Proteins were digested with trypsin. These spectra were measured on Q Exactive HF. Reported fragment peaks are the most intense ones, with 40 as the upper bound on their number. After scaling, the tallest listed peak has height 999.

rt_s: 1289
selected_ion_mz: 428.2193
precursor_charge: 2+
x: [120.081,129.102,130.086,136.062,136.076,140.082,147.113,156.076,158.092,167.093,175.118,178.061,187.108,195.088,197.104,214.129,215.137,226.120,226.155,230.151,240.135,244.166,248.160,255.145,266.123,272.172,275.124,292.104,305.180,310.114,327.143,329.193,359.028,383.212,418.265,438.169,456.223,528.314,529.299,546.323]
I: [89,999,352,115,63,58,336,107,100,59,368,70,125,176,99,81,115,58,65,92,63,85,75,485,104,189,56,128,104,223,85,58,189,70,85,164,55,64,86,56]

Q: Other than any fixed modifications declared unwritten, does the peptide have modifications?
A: No, nothing to report.

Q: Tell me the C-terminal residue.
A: Lysine, symbol K.

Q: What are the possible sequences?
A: DGHQLGTK
Probability correct: 0.99
Next best: none in contention

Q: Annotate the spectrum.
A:
  147.113 y1
  248.160 y2
  305.180 y3
  418.265 y4
  546.323 y5
  310.114 b3
  438.169 b4
  129.102 y1-H2O
  130.086 y1-NH3
  230.151 y2-H2O
  528.314 y5-H2O
  529.299 y5-NH3
  292.104 b3-H2O

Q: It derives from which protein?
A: Uncharacterized protein (CNMCM8927_006327, A0AAN5YRN0, Aspergillus lentulus), residues 32 to 39; number of other genes with the same peptide: 3.

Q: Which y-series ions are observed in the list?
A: y1, y2, y3, y4 and y5.

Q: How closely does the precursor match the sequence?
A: The expected m/z is 428.2196, making the error -0.7 ppm.

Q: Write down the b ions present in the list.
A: b3 and b4.